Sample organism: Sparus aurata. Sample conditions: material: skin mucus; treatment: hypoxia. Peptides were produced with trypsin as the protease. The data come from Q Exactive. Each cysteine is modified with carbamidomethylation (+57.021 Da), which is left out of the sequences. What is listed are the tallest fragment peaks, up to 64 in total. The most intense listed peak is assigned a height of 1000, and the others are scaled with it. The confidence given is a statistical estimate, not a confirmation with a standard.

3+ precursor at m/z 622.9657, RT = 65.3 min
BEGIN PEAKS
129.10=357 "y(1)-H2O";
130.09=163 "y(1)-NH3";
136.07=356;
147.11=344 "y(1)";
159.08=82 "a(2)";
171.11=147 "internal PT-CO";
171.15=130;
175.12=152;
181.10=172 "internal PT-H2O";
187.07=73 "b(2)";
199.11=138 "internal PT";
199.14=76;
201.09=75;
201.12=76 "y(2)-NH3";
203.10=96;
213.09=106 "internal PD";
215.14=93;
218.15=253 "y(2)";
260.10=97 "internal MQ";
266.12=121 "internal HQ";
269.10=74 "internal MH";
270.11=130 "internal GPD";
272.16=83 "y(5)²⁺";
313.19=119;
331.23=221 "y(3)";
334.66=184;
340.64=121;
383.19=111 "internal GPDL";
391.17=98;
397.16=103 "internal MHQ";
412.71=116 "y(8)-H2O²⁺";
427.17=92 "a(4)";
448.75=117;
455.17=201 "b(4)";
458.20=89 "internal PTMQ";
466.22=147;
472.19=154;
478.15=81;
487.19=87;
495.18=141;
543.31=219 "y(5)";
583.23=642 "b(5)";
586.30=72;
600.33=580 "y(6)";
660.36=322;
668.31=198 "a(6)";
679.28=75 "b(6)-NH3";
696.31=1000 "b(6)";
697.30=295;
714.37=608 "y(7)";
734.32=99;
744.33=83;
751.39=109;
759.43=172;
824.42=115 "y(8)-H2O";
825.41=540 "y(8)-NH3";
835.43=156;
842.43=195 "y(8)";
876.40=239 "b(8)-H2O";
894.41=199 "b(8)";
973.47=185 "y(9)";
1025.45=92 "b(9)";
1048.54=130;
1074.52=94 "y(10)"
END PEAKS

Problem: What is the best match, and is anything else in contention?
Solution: GEMHQIPTMQNGPDLAK
Reliability: 99%
Also possible: none

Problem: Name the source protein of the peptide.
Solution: Branched-chain-amino-acid aminotransferase (BCAT2, A0A671XD21), residues 399 to 415.

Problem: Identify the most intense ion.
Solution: Ion b(6) is the peak at m/z 696.31: the first 6 residues (GEMHQI), charge 1+.